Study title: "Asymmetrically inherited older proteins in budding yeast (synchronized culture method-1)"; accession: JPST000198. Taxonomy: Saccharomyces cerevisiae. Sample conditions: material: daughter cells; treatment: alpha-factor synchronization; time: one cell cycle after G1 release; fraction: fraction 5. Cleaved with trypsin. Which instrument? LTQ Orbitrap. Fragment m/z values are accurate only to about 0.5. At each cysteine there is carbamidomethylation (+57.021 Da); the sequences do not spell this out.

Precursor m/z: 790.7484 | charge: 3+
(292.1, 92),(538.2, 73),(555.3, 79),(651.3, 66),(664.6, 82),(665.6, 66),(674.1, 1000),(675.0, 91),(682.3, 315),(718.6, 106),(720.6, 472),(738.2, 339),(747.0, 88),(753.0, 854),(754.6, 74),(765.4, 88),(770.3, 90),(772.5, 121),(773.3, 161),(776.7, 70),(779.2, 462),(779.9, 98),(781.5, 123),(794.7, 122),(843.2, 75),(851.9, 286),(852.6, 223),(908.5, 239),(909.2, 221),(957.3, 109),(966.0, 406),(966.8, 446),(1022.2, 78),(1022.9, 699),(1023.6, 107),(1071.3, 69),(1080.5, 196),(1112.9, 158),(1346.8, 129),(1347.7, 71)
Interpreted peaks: 674.1 (y11²⁺), 753.0 (y19³⁺), 1022.9 (y17²⁺), 720.6 (y18³⁺), 966.0 (y16²⁺), 738.2 (y12²⁺), 682.3 (y17³⁺), 851.9 (y14²⁺), 908.5 (y15²⁺), 1080.5 (y18²⁺), 1112.9 (b19²⁺), 1346.8 (y11), 794.7 (y13²⁺), 957.3 (y16-H2O²⁺ or y16-NH3²⁺), 765.4 (b7-H2O), 555.3 (b5), 843.2 (y14-H2O²⁺), 538.2 (b5-NH3), 1347.7 (y11+i), 1071.3 (y18-H2O²⁺), 651.3 (b6-NH3)
Best candidate: NPDLDIDLKPSTQIRPYQEK
How sure: 99%
Elemental formula: C104H168N28O35; Theoretical neutral mass: 2369.2227 Da; Explained intensity: 68%; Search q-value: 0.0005; Protein's organism: Saccharomyces cerevisiae